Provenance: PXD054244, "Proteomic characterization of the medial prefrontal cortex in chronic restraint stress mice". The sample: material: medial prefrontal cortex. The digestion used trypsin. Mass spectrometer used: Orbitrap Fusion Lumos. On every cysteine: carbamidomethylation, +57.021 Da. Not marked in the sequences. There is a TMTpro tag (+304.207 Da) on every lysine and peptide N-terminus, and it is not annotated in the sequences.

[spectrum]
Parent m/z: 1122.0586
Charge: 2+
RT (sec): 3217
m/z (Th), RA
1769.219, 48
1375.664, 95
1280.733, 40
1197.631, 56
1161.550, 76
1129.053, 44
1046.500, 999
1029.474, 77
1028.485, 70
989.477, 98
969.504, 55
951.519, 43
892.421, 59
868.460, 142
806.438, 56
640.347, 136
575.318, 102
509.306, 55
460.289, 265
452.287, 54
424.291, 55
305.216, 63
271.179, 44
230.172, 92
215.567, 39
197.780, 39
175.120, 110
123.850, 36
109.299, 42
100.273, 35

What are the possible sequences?
FGMLDTIDGPGMEDTALR
Conf.: 99%

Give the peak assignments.
175.120 y1+, 460.289 y4+, 575.318 y5+, 892.421 y8+, 989.477 y9+, 1046.500 y10+, 1375.664 y13+, 452.287 b1+, 509.306 b2+, 640.347 b3+, 868.460 b5+, 969.504 b6+, 1197.631 b8+, 271.179 y2-NH3+, 1028.485 y10-H2O+, 1029.474 y10-NH3+, 424.291 a1+, 305.216 intact tag

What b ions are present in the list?
b1, b2, b3, b5, b6 and b8.

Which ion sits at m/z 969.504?
Peak m/z 969.504 -> b6+: the first 6 residues (FGMLDT), charge 1+.

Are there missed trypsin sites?
No missed cleavages.

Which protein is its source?
Myosin phosphatase Rho-interacting protein (Mprip, P97434), residues 594 to 611 (shared; other genes: 2).